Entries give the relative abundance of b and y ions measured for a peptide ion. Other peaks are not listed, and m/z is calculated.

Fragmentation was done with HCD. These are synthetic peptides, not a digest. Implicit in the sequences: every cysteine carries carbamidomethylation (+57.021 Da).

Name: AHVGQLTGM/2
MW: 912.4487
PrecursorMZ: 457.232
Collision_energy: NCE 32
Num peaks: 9
150.058 100 y(1)+
207.080 13 y(2)+
209.103 11 b(2)+
308.127 3 y(3)+
308.172 7 b(3)+
365.193 2 b(4)+
493.252 14 b(5)+
606.336 7 b(6)+
707.383 2 b(7)+

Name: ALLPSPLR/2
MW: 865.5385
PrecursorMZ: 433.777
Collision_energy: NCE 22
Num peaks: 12
175.119 1 y(1)+
185.128 33 b(2)+
236.648 1 y(4)++
285.174 28 y(5)++
298.213 15 b(3)+
341.716 24 y(6)++
385.256 2 y(3)+
395.265 1 b(4)+
472.288 3 y(4)+
569.341 100 y(5)+
682.425 12 y(6)+
795.509 1 y(7)+

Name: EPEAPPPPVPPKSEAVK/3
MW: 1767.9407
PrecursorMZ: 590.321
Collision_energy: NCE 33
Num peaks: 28
147.113 11 y(1)+
159.113 1 y(3)++
227.103 5 b(2)+
246.181 4 y(2)+
317.218 4 y(3)+
356.145 2 b(3)+
379.724 5 y(7)++
427.182 4 b(4)+
428.250 43 y(8)++
446.261 1 y(4)+
477.785 1 y(9)++
524.235 11 b(5)+
526.311 6 y(10)++
533.293 5 y(5)+
574.837 100 y(11)++
621.288 6 b(6)+
623.364 68 y(12)++
661.388 2 y(6)+
671.890 73 y(13)++
707.409 2 y(14)++
718.341 1 b(7)+
758.441 14 y(7)+
855.493 52 y(8)+
914.462 2 b(9)+
954.562 3 y(9)+
1051.615 16 y(10)+
1148.667 28 y(11)+
1245.720 4 y(12)+

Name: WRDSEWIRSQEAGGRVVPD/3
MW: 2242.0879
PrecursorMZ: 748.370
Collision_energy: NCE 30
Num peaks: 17
134.045 14 y(1)+
231.098 100 y(2)+
330.166 19 y(3)+
343.188 8 b(2)+
458.215 9 b(3)+
565.281 10 b(8)++
674.289 23 b(5)+
699.378 8 y(7)+
737.347 59 b(11)++
770.416 17 y(8)+
772.866 11 b(12)++
785.410 26 y(14)++
893.448 30 y(16)++
899.458 26 y(9)+
950.961 40 y(17)++
973.453 9 b(7)+
1114.549 11 y(11)+

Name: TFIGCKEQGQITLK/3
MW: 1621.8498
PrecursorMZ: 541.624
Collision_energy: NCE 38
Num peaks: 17
147.113 78 y(1)+
249.123 100 b(2)+
260.197 50 y(2)+
354.181 2 b(6)++
361.245 65 y(3)+
474.329 28 y(4)+
522.806 27 y(9)++
602.387 4 y(5)+
602.821 21 y(10)++
631.332 59 y(11)++
659.409 53 y(6)+
687.874 27 y(12)++
761.408 9 y(13)++
787.467 34 y(7)+
916.510 66 y(8)+
1044.605 30 y(9)+
1261.657 6 y(11)+

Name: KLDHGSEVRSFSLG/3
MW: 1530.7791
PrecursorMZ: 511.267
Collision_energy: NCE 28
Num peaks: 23
189.123 9 y(2)+
242.186 1 b(2)+
247.640 2 b(4)++
276.150 1 b(5)++
276.155 1 y(3)+
319.666 1 b(6)++
357.213 3 b(3)+
384.188 2 b(7)++
433.722 1 b(8)++
494.272 2 b(4)+
551.294 1 b(5)+
555.289 1 b(10)++
588.294 1 y(11)++
628.823 9 b(11)++
645.807 1 y(12)++
666.357 1 y(6)+
672.339 100 b(12)++
702.349 2 y(13)++
728.881 14 b(13)++
765.425 2 y(7)+
767.368 1 b(7)+
894.468 1 y(8)+
1038.521 1 y(10)+

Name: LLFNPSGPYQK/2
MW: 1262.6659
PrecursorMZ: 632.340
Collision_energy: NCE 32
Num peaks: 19
147.113 5 y(1)+
227.175 48 b(2)+
275.171 4 y(2)+
374.244 7 b(3)+
388.701 23 y(7)++
438.235 1 y(3)+
445.722 2 y(8)++
488.287 4 b(4)+
519.256 3 y(9)++
535.287 10 y(4)+
575.798 1 y(10)++
592.309 17 y(5)+
679.341 12 y(6)+
729.393 1 b(7)+
776.394 100 y(7)+
890.437 30 y(8)+
1037.505 36 y(9)+
1117.568 1 b(10)+
1150.589 3 y(10)+

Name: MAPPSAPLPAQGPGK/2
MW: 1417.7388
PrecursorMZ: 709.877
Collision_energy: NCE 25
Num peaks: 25
147.113 1 y(1)+
203.085 1 b(2)+
300.138 1 b(3)+
301.187 1 y(3)+
358.208 1 y(4)+
397.190 1 b(4)+
432.751 1 y(9)++
468.269 1 y(10)++
484.222 1 b(5)+
486.267 1 y(5)+
511.785 1 y(11)++
555.260 2 b(6)+
560.311 2 y(12)++
608.838 100 y(13)++
644.356 1 y(14)++
654.357 1 y(7)+
765.396 1 b(8)+
767.441 1 y(8)+
864.494 5 y(9)+
935.531 1 y(10)+
1022.563 1 y(11)+
1061.545 1 b(11)+
1118.566 1 b(12)+
1119.616 3 y(12)+
1216.668 1 y(13)+